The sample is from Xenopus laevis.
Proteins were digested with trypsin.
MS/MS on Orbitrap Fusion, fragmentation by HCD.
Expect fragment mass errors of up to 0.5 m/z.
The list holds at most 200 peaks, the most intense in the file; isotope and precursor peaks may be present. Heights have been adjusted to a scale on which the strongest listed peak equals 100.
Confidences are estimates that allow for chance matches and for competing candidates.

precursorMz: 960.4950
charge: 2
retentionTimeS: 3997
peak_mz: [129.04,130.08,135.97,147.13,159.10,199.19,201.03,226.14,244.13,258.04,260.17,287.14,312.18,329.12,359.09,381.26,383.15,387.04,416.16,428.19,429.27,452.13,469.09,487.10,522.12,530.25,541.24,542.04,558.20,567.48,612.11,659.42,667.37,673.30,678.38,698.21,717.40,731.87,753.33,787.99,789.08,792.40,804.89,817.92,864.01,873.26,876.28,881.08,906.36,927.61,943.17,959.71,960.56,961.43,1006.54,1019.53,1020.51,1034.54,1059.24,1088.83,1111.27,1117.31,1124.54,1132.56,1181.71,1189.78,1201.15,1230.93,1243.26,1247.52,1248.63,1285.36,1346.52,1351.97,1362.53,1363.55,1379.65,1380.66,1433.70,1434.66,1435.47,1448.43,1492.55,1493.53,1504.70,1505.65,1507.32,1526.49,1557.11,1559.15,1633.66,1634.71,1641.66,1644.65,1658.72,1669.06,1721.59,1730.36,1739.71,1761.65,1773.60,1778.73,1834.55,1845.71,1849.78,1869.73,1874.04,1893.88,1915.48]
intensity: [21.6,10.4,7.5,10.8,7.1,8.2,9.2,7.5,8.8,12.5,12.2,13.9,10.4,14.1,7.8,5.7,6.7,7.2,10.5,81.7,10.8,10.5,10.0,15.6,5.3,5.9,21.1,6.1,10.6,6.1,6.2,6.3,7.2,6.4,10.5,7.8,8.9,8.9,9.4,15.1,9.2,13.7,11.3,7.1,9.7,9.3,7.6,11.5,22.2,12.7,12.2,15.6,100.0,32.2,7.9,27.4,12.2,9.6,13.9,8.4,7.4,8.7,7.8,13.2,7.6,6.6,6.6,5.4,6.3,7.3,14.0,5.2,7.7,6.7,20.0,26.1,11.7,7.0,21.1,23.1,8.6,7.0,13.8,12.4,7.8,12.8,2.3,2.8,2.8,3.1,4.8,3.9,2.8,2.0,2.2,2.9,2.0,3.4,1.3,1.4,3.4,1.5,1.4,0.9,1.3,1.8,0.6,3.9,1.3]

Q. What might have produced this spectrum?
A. {"SAQEAADDIINNHLPALK": "99%"}

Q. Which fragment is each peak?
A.
* 129.04 = y1-H2O
* 147.13 = y1
* 159.10 = b2
* 260.17 = y2
* 287.14 = b3
* 416.16 = b4
* 428.19 = y4
* 429.27 = y4 isotope
* 469.09 = b5-H2O
* 487.10 = b5
* 530.25 = a6
* 541.24 = y5
* 558.20 = b6
* 678.38 = y6
* 717.40 = y13++
* 792.40 = y7
* 873.26 = a9
* 906.36 = y8
* 1019.53 = y9
* 1020.51 = y9 isotope
* 1132.56 = y10
* 1247.52 = y11
* 1362.53 = y12
* 1379.65 = b13
* 1380.66 = b13 isotope
* 1433.70 = y13
* 1434.66 = y13 isotope
* 1492.55 = b14
* 1493.53 = b14 isotope
* 1504.70 = y14
* 1633.66 = y15
* 1634.71 = y15 isotope